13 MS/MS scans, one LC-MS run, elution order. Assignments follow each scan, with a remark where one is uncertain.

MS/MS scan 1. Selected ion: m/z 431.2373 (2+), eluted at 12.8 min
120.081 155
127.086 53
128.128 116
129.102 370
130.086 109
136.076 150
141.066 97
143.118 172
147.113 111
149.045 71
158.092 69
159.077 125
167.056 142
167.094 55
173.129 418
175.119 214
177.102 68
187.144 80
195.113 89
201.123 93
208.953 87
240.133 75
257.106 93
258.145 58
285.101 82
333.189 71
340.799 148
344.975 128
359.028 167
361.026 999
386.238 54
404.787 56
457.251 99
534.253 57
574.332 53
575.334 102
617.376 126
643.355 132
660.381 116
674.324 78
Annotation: 129.102 (y1-H2O), 130.086 (y1-NH3), 147.113 (y1), 187.144 (a2), 534.253 (y4)
Candidate sequences: {"ITITND[Carbamidomethyl]K": "very low", "[Carbamidomethyl]-ITITNDK": "very low"}

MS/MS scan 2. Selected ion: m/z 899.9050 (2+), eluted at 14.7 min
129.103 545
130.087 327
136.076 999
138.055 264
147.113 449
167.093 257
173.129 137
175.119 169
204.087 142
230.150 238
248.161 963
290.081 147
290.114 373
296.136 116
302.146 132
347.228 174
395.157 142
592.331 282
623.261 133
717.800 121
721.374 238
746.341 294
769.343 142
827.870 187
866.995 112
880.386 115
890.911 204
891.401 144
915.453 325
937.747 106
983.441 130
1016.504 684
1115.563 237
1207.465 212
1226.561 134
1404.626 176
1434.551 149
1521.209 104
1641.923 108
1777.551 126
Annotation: 129.103 (y1-H2O), 130.087 (y1-NH3), 136.076 (imm(Y)), 147.113 (y1), 230.150 (y2-H2O), 248.161 (y2), 290.081 (internal C[Carbamidomethyl]E), 290.114 (b3-H2O), 296.136 (internal TH[Carbamidomethyl]), 347.228 (y3), 395.157 (b4), 592.331 (y6), 721.374 (y7), 746.341 (y13++), 827.870 (y14++), 915.453 (y8), 1016.504 (y9), 1115.563 (y10), 1207.465 (b10), 1404.626 (y12), 1434.551 (b13-H2O)
Candidate sequences: {"GSYSC[Carbamidomethyl]EVTH[Carbamidomethyl]EGSTVTK": "medium"}

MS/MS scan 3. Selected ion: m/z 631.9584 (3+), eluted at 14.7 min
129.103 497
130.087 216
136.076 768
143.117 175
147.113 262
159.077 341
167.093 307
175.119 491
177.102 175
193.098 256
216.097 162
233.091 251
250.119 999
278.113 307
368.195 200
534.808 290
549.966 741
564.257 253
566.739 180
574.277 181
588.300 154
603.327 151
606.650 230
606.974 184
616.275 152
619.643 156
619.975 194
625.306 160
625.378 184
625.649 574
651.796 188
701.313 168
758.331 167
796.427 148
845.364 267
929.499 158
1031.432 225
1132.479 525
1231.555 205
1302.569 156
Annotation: 136.076 (imm(Y)), 159.077 (internal GT), 175.119 (y1), 216.097 (internal GGT), 250.119 (a2), 278.113 (b2), 564.257 (y4), 566.739 (y9++), 616.275 (y10++), 651.796 (y11++), 701.313 (y5), 758.331 (y6), 845.364 (y7), 1031.432 (y8), 1132.479 (y9), 1231.555 (y10), 1302.569 (y11)
Candidate sequences: {"NYGGTVAVTE[Carbamidomethyl]SGHTC[Carbamidomethyl]QR": "fairly high"}
Precursor error: +5.2 ppm
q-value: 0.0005

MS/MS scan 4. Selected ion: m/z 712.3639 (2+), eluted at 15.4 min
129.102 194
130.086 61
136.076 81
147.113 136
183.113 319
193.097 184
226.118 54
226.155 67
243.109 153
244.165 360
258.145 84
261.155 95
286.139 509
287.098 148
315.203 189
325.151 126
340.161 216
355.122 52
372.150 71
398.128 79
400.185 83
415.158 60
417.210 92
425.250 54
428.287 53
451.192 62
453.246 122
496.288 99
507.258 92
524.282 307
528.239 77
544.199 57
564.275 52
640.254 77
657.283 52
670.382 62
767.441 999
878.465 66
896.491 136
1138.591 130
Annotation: 129.102 (y1-H2O), 130.086 (y1-NH3), 147.113 (y1), 226.155 (y2-H2O), 243.109 (internal NQ), 244.165 (y2), 258.145 (a2), 286.139 (b2), 287.098 (internal D[Carbamidomethyl]N), 315.203 (y3), 340.161 (internal PGGQ), 372.150 (internal NQE), 400.185 (b3), 415.158 (internal D[Carbamidomethyl]NQ), 428.287 (y4), 453.246 (internal PGGQI), 524.282 (internal PGGQIA), 528.239 (b4), 544.199 (internal D[Carbamidomethyl]NQE), 640.254 (b5-NH3), 657.283 (b5), 670.382 (y7), 767.441 (y8), 878.465 (y9-H2O), 896.491 (y9), 1138.591 (y11)
Candidate sequences: {"LD[Carbamidomethyl]NQEPGGQIAPK": "low", "[Carbamidomethyl]-LDNQEPGGQIAPK": "very low"}

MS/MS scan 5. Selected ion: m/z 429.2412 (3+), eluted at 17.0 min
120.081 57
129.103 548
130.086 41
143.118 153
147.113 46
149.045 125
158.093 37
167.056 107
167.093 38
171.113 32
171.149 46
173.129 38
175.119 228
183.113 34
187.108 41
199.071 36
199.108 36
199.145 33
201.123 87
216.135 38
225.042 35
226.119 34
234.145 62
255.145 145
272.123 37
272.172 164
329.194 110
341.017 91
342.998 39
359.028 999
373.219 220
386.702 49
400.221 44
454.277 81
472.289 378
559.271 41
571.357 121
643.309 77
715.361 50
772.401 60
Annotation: 129.103 (a1), 158.093 (y1-NH3), 171.113 (internal TP-CO), 171.149 (internal VV-CO), 173.129 (internal VT-CO), 175.119 (y1), 183.113 (internal VT-H2O), 187.108 (internal VS), 199.108 (internal TP), 199.145 (internal VV), 201.123 (internal VT), 255.145 (y2-NH3), 272.172 (y2), 373.219 (y3), 400.221 (b3), 454.277 (y4-H2O), 472.289 (y4), 571.357 (y5), 715.361 (b6)
Candidate sequences: {"[Carbamidomethyl]-VKDVSEVVTPR": "low", "VKD[Carbamidomethyl]VSEVVTPR": "very low"}

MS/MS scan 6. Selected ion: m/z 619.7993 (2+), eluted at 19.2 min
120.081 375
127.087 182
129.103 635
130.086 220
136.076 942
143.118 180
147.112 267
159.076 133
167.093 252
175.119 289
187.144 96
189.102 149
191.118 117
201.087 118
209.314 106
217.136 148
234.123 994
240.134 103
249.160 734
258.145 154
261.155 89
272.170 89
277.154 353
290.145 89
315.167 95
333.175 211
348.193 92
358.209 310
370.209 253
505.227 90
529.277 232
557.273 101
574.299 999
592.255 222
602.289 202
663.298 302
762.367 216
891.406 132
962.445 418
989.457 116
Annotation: 129.103 (y1-H2O), 130.086 (y1-NH3), 136.076 (imm(Y)), 147.112 (y1), 249.160 (a2), 277.154 (b2), 348.193 (b3), 592.255 (y5), 663.298 (y6), 762.367 (y7), 891.406 (y8), 962.445 (y9)
Candidate sequences: {"YLAEVATGDD[Carbamidomethyl]K": "low", "YLAEVATGD[Carbamidomethyl]DK": "very low"}

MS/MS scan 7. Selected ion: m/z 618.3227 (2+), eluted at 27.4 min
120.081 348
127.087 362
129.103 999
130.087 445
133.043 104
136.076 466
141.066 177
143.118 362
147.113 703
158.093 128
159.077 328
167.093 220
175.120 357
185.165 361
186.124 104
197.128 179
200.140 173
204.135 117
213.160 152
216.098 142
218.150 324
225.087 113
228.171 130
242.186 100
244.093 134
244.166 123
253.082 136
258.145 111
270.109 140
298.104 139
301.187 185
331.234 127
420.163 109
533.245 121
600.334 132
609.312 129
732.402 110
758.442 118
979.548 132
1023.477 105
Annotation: no assignments
Candidate sequences: not identified

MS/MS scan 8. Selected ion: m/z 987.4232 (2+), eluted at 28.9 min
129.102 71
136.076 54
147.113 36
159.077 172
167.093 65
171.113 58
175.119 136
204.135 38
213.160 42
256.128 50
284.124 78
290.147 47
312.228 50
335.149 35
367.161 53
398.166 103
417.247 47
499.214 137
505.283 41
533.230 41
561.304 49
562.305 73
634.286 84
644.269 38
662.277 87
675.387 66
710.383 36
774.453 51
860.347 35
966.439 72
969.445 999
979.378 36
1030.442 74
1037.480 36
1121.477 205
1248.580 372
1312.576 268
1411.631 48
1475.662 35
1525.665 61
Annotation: 136.076 (imm(Y)), 159.077 (b1), 175.119 (y1), 256.128 (b2), 335.149 (y2), 367.161 (b3-H2O), 499.214 (b4), 634.286 (a5), 644.269 (b5-H2O), 662.277 (b5), 860.347 (y6), 966.439 (y8-CH4SO), 1030.442 (y8), 1037.480 (y9-CH4SO), 1248.580 (y11-CH4SO), 1312.576 (y11)
Candidate sequences: {"[Carbamidomethyl]-TPENYPNAGLTM[Oxidation]NYC[Carbamidomethyl]R": "fairly high"}
Precursor error: -4.5 ppm
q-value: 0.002

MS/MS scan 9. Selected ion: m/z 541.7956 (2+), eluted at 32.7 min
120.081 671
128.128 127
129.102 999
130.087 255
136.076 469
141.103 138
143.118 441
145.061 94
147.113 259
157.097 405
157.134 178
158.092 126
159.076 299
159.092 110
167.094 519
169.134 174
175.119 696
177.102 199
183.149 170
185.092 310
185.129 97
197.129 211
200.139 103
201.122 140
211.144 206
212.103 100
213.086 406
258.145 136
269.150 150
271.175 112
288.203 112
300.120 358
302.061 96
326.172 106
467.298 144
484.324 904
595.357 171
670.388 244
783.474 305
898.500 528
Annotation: 157.097 (a2), 158.092 (y1-NH3), 175.119 (y1), 185.092 (b2), 271.175 (y2-NH3), 288.203 (y2), 300.120 (b3), 326.172 (internal PDL), 467.298 (y4-NH3), 484.324 (y4), 670.388 (y5), 783.474 (y6), 898.500 (y7)
Candidate sequences: {"SPDLE[Carbamidomethyl]PVLR": "medium"}

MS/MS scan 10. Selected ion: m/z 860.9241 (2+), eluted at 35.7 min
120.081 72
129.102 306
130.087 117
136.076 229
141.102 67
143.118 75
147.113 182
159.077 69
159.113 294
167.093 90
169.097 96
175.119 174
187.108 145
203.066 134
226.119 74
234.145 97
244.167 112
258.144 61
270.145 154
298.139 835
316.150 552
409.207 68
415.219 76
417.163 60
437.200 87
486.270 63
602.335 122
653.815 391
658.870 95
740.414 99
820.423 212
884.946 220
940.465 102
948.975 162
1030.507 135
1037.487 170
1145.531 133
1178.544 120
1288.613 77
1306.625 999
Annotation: 129.102 (y1-H2O), 130.087 (y1-NH3), 141.102 (internal PA-CO), 147.113 (y1), 159.077 (internal AS), 169.097 (internal PA), 203.066 (b2), 234.145 (y2), 270.145 (internal PAT), 298.139 (b3-H2O), 316.150 (b3), 415.219 (b4), 653.815 (y12++), 1037.487 (y9), 1288.613 (y12-H2O), 1306.625 (y12)
Candidate sequences: {"DSLVPATPENIQEASK with a sodium ion in place of a proton (+21.982 Da) (unlocalised)": "low"}

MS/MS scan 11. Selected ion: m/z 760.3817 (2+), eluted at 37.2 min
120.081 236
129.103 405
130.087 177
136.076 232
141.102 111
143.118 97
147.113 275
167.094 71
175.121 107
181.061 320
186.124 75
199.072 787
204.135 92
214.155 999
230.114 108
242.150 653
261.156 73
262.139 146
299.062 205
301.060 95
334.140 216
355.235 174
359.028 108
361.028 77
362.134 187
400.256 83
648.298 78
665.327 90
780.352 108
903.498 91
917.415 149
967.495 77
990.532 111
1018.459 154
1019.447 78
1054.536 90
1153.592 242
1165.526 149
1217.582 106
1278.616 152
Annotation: 120.081 (imm(F)), 129.103 (y1-H2O), 130.087 (y1-NH3), 147.113 (y1), 214.155 (a2), 242.150 (b2), 262.139 (y2), 355.235 (b3), 648.298 (y5-NH3), 665.327 (y5), 780.352 (y6), 917.415 (y7), 1018.459 (y8), 1165.526 (y9), 1278.616 (y10)
Candidate sequences: {"[Carbamidomethyl]-ALLFTHDQFQDK": "medium"}

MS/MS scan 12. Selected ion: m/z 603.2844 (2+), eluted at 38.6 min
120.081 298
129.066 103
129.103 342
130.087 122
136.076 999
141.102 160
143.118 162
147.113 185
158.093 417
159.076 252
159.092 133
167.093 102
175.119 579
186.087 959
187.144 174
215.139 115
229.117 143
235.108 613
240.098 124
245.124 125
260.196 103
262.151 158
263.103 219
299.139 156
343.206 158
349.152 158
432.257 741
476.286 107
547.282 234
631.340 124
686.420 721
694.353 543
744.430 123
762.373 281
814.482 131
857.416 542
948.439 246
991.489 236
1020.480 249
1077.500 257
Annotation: 120.081 (imm(F)), 129.066 (b1), 136.076 (imm(Y)), 158.093 (a2), 175.119 (y1), 186.087 (b2), 235.108 (internal FD-CO), 245.124 (y2-NH3), 262.151 (y2), 263.103 (internal FD), 349.152 (b3), 432.257 (y4), 547.282 (y5), 694.353 (y6), 857.416 (y7), 1020.480 (y8), 1077.500 (y9)
Candidate sequences: {"[Carbamidomethyl]-AGYYFDGISR": "fairly high"}
Precursor error: +2.5 ppm
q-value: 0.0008

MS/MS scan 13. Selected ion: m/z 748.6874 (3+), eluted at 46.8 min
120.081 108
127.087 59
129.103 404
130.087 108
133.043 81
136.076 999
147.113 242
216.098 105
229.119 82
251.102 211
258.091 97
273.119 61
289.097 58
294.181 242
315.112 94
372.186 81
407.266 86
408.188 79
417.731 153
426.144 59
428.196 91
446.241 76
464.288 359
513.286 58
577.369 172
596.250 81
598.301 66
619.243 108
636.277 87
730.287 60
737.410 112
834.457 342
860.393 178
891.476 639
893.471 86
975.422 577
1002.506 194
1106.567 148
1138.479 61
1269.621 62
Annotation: 120.081 (imm(F)), 129.103 (y1-H2O), 130.087 (y1-NH3), 133.043 (imm(C(cam))), 136.076 (imm(Y)), 147.113 (y1), 216.098 (internal SQ), 229.119 (internal LD), 251.102 (internal YS), 258.091 (internal PC[Carbamidomethyl]), 273.119 (internal SQG), 289.097 (internal C[Carbamidomethyl]Q), 294.181 (y2), 315.112 (internal GPC[Carbamidomethyl]), 372.186 (b3), 407.266 (y3), 417.731 (y7++), 428.196 (internal GPC[Carbamidomethyl]L), 446.241 (y8++), 464.288 (y4), 577.369 (y5), 619.243 (b5), 730.287 (b6-NH3), 737.410 (y6), 834.457 (y7), 860.393 (b7), 891.476 (y8), 975.422 (b8), 1002.506 (y9-NH3), 1106.567 (y10), 1138.479 (b9), 1269.621 (y11)
Candidate sequences: {"KAD[Carbamidomethyl]SC[Carbamidomethyl]QLDYSQGPC[Carbamidomethyl]LGLFK": "low", "[Carbamidomethyl]-KADSC[Carbamidomethyl]QLDYSQGPC[Carbamidomethyl]LGLFK": "very low"}

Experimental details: Digestion: trypsin. Spectra were acquired by HCD fragmentation; the instrument was Q Exactive HF.